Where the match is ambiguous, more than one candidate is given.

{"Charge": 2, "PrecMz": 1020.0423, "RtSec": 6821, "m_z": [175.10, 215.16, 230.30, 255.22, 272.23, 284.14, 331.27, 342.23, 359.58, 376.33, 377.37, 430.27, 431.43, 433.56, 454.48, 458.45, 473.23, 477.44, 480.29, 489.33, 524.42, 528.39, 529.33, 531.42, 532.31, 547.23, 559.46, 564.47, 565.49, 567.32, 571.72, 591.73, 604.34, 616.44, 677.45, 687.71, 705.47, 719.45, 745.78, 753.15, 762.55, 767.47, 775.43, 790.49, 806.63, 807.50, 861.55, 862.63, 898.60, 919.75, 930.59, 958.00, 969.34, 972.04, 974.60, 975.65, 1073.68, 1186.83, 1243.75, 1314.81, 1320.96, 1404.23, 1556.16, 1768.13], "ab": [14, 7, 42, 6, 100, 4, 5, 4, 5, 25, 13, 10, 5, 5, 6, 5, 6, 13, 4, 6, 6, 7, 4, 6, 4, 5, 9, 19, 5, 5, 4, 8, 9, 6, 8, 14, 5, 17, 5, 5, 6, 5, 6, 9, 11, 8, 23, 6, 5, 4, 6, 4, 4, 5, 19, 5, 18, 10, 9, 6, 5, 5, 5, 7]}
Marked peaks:
175.10 → y1+
272.23 → y2+
1320.96 → y14+
489.33 → b2+
604.34 → b3+
719.45 → b4+
790.49 → b5+
861.55 → b6+
974.60 → b7+
1073.68 → b8+
1186.83 → b9+
1243.75 → b10+
1314.81 → b11+
1768.13 → b16+
255.22 → y2-NH3+
616.44 → y13-H2O++
762.55 → a5+
862.63 → b6+ isotope
975.65 → b7+ isotope
Likeliest peptide: (+229.16)-C(+57.02)VDDAAIVLGALAGPDPR
Estimated probability: 0.99
Modifications: a TMT 6/10/11-plex tag on the N-terminus and carbamidomethylation on C1; Formula: C85[13C]4H148N23[15N]O28S; Matched intensity: 45%; Bond coverage: 12 of 17; Protein: Glutamyl-tRNA(Gln) amidotransferase subunit A, mitochondrial (QRSL1, Q9H0R6); Protein positions: 236-253; Organism: Homo sapiens; Measured neutral mass: 2038.070 Da; Order not shown by the fragments: C1-V2, L12-D16

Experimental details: Biological source: Homo sapiens. Protease for the digest: trypsin. Measured on Orbitrap Fusion (HCD). The fragment scans are low resolution (about ±0.5 m/z).